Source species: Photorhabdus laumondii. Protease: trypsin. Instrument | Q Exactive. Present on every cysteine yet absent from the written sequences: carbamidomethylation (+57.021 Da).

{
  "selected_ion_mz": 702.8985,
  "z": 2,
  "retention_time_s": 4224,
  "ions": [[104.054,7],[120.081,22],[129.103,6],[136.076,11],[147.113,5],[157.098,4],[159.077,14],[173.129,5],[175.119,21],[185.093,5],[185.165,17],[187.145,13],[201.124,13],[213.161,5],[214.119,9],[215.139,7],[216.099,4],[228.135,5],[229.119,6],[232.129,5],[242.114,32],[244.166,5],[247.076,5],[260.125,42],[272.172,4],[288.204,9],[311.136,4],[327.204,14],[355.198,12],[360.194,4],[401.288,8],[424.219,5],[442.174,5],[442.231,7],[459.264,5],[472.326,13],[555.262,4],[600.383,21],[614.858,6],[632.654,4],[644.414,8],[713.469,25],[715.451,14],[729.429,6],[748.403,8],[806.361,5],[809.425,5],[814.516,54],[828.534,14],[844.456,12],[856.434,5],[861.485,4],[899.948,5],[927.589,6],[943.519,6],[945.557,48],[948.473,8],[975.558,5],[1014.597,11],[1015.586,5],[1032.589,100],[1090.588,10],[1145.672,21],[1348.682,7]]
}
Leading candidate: TGTLSMTLQALLR
How sure: 99%
Calculated monoisotopic mass: 1403.7806 Da
Explained intensity: 61%
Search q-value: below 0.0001
From protein: Glycerol-3-phosphate acyltransferase (plsB, Q7MZB7)
Protein's organism: Photorhabdus laumondii
Precursor neutral mass: 1403.782 Da
Fragment ions:
y1 175.119
y2 288.204
y3 401.288
y4 472.326
y5 600.383
y6 713.469
y7 814.516
y8 945.557
y9 1032.589
y10 1145.672
b2 159.077
b3 260.125
y11-H2O 2+ 614.858
b3-H2O 242.114
b4-H2O 355.198
b5-H2O 442.231
a3 232.129
LS-CO internal 173.129
TL-CO internal 187.145
LS internal 201.124
TL internal 215.139
imm. M 104.054
Likely also present: LVPSYTVEEFVDSLEKPR, charge 3, m/z 703.37; its peaks: b2 213.161, y2 272.172, y6 729.429, y7 844.456, y8 943.519, y9 1090.588, y11 1348.682